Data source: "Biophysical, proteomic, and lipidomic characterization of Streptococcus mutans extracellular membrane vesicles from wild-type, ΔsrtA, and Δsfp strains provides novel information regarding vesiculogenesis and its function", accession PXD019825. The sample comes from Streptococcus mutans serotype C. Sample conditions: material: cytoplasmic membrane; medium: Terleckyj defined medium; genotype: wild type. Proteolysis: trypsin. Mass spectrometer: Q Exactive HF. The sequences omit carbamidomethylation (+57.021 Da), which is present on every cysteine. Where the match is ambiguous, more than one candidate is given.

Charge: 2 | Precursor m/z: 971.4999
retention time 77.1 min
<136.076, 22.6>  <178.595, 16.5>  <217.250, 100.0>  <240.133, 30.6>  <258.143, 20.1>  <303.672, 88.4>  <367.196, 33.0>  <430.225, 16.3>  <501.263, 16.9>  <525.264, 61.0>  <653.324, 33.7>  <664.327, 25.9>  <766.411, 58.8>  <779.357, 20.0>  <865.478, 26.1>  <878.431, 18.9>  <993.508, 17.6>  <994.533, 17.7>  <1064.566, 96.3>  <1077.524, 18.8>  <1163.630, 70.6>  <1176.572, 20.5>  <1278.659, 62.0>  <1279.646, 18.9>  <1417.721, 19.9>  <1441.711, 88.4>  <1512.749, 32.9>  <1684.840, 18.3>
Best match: KETAAYDVAQVLQSAGYK
Confidence: 99%
Next best: none
Mods: none | Formula: C86H136N22O29 | Theoretical neutral mass: 1940.9844 Da | Mass error: +0.5 ppm | Intensity explained: 76% | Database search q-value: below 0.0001 | Order taken from the database: K1-E2, T3-A4, A9-Q10, S14-A15, G16-K18
Marked peaks: 136.076 is imm(Y); 240.133 is b2-H2O+; 258.143 is b2+; 367.196 is y3+; 430.225 is b4+; 501.263 is b5+; 525.264 is y5+; 653.324 is y6+; 664.327 is b6+; 766.411 is y7+; 779.357 is b7+; 865.478 is y8+; 878.431 is b8+; 1064.566 is y10+; 1077.524 is b10+; 1163.630 is y11+; 1176.572 is b11+; 1278.659 is y12+; 1417.721 is b13+; 1441.711 is y13+; 1512.749 is y14+; 1684.840 is y16+